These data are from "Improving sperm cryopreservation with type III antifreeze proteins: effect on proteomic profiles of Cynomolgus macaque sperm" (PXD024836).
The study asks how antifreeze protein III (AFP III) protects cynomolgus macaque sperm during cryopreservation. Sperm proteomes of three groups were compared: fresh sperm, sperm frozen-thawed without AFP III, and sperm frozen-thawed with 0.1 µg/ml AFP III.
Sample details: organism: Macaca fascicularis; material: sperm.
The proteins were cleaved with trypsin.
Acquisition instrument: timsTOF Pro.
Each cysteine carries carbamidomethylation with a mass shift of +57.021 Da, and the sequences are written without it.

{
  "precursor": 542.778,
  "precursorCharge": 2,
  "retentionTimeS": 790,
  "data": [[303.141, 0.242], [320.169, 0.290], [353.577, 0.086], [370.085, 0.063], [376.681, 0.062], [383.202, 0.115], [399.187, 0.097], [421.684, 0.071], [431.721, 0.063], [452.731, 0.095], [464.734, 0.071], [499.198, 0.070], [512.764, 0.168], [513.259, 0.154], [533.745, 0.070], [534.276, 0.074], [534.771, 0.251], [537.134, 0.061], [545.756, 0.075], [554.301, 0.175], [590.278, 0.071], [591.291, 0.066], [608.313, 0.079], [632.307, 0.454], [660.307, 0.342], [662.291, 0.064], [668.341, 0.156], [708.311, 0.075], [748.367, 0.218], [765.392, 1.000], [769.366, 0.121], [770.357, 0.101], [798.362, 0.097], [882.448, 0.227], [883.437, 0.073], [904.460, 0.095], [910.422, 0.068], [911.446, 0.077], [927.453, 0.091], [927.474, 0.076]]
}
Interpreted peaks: 554.301 y4, 668.341 y5 +N, 765.392 y6 +P, 383.202 y6++, 320.169 b2 +YR, 660.307 b5 +PNE, 399.187 b6++ +H, 748.367 y6-NH3, 904.460 y7-NH3, 452.731 y7-NH3++, 303.141 b2-NH3, 513.259 b4-H2O, 632.307 a5, 534.276 precursor-NH3++
Top candidate: YRPNEHLR
Certainty: secure, 99%
Next best: none
Modified residues: none
Calculated mass: 1083.5574 Da
Matched intensity: 59%
Bond coverage: 5 of 7
Observed mass: 1083.541 Da